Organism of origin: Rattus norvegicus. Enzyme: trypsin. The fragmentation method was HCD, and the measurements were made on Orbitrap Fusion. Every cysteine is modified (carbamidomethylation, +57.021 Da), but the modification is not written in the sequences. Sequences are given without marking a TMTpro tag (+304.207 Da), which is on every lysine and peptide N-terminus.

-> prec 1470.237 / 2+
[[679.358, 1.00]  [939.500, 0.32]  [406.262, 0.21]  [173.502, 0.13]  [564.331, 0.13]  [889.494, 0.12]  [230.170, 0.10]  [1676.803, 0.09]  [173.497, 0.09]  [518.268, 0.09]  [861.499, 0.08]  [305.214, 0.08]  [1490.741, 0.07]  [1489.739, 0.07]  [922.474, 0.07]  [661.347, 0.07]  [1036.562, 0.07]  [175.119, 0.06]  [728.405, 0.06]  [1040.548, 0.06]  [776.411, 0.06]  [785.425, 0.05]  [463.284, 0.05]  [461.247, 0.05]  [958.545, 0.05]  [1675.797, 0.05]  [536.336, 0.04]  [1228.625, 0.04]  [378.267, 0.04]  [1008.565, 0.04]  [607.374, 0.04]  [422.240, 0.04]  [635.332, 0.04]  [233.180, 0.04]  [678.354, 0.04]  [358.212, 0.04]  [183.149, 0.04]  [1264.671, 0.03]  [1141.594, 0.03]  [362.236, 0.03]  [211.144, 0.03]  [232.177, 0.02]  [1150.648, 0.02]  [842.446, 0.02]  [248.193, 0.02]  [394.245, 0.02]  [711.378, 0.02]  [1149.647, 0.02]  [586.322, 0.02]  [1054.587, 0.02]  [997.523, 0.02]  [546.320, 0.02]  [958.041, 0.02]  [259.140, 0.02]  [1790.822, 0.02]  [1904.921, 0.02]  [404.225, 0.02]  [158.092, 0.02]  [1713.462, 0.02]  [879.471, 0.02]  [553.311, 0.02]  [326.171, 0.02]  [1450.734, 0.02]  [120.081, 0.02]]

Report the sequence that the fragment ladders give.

In neutral form, the 2+ precursor at m/z 1470.237 has a mass of 2938.459 Da.

y ions, from the C-terminus, starting at water plus a proton (19.018):
y1 175.119: +156.101 = R
y3 404.225: +229.106 = a gap that could be Q + T
y4 461.247: +57.022 = G
y5 518.268: +57.021 = G
y7 728.405: +210.137 = a gap that could be L/I + P
y8 785.425: +57.020 = G
y9 842.446: +57.021 = G
y10 939.500: +97.054 = P
y11 1040.548: +101.048 = T
y12 1141.594: +101.046 = T
y13 1228.625: +87.031 = S
y15 1489.739: +261.114 = a gap that could be F + N
y17 1675.797: +186.058 = a gap that could be A + D, or E + G
y18 1790.822: +115.025 = D
Step from the final y ion to the whole peptide (MH+): 1148.64 = an unresolved gap

b series read N-terminus first; origin at a proton (1.007):
b1 406.262: +405.255 = T with the terminal +304.21
b2 463.284: +57.022 = G
b3 564.331: +101.047 = T
b4 679.358: +115.027 = D
b5 776.411: +97.053 = P
b6 889.494: +113.083 = L/I
b7 1036.562: +147.068 = F
b8 1149.647: +113.085 = L/I
b9 1264.671: +115.024 = D
b? 1450.734: +186.063 = a gap that could be W, or A + D, or E + G

These singly charged ions give only part of the sequence: TGTDPLFLD{186.063}{261.114}STTPGG{210.137}GG{229.106}R. Each L may be isoleucine.

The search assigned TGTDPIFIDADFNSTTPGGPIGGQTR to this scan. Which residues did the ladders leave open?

- AD: calculated 186.064, observed 186.063
- FN: calculated 261.111, observed 261.114
- PI: calculated 210.137, observed 210.137
- QT: calculated 229.106, observed 229.106
Peptide mass: 2938.463 Da (calculated).

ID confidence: near certain, 99%
Ion assignments:
679.358,b4
939.500,y10
406.262,b1
564.331,b3
889.494,b6
518.268,y5
861.499,a6
305.214,cleaved tag
1490.741,y15 13C
1489.739,y15
922.474,y10-NH3
661.347,b4-H2O
1036.562,b7
175.119,y1
728.405,y7
1040.548,y11
776.411,b5
785.425,y8
463.284,b2
461.247,y4
1675.797,y17
536.336,a3
1228.625,y13
378.267,a1
1008.565,a7
422.240,internal-PGGPI
358.212,internal-PIF
183.149,internal-PI-CO
1264.671,b9
1141.594,y12
211.144,internal-PI
1150.648,b8 13C
842.446,y9
711.378,y7-NH3
1149.647,b8
586.322,internal-PIFID
546.320,b3-H2O
259.140,y2-NH3
1790.822,y18
404.225,y3
158.092,y1-NH3
326.171,internal-DPI
1450.734,b11
120.081,F immonium